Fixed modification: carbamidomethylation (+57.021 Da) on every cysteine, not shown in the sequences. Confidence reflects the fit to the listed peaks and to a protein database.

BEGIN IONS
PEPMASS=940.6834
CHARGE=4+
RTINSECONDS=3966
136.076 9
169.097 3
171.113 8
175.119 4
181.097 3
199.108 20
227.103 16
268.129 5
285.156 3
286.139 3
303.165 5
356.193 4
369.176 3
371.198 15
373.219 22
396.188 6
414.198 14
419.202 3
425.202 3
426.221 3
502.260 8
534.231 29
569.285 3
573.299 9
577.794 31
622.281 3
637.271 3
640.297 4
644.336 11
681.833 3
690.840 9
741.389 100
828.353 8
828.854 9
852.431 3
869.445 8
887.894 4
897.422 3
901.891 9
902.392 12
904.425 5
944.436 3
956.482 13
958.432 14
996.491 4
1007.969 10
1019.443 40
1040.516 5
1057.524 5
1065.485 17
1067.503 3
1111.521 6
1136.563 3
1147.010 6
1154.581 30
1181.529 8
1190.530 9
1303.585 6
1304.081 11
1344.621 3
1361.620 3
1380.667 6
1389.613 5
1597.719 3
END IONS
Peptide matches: {"FRDDPSSVDPSWHEFLVDYSPEPTSQPAAEPTR": "almost certain, 99%"}
Modified residues: none; Monoisotopic mass: 3758.7125 Da; Precursor error: -2.1 ppm; Matched intensity: 91%; Cleavages seen: 21 of 32; Taxon: Mycobacterium tuberculosis; Precursor neutral mass: 3758.704 Da
Assigned peaks: 136.076 -> imm. Y | 169.097 -> int PA | 171.113 -> int PT-28 | 175.119 -> y1 | 181.097 -> int PT-18 | 199.108 -> int PT | 227.103 -> int PE | 268.129 -> int PTS-18 | 286.139 -> int PTS | 356.193 -> y3-17 | 369.176 -> int PAAE | 371.198 -> y7(2+) | 373.219 -> y3 | 414.198 -> int PTSQ | 419.202 -> b3 | 425.202 -> int PEPT | 426.221 -> y8-18(2+) | 502.260 -> y4 | 534.231 -> b4 | 569.285 -> y11-17(2+) | 573.299 -> y5 | 577.794 -> y11(2+) | 637.271 -> int PSWHE | 640.297 -> int PEPTSQ | 644.336 -> y6 | 681.833 -> y13-18(2+) | 690.840 -> y13(2+) | 741.389 -> y7 | 828.353 -> b14(2+) | 828.854 -> b14(2+) isotope | 869.445 -> y8 | 901.891 -> b15(2+) | 902.392 -> b15(2+) isotope | 956.482 -> y9 | 958.432 -> b16(2+) | 1007.969 -> b17(2+) | 1019.443 -> b9 | 1057.524 -> y10 | 1065.485 -> b18(2+) | 1136.563 -> y11-18 | 1147.010 -> b19(2+) | 1154.581 -> y11 | 1181.529 -> b20-18(2+) | 1190.530 -> b20(2+) | 1303.585 -> b22(2+) | 1304.081 -> b22(2+) isotope | 1361.620 -> a12 | 1380.667 -> y13 | 1389.613 -> b12

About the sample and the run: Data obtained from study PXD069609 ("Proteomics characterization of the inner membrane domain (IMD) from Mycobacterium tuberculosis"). Sampled organism(s): Mycobacterium tuberculosis TBR27. Proteolysis: trypsin. The experiment used Q Exactive as its mass spectrometer.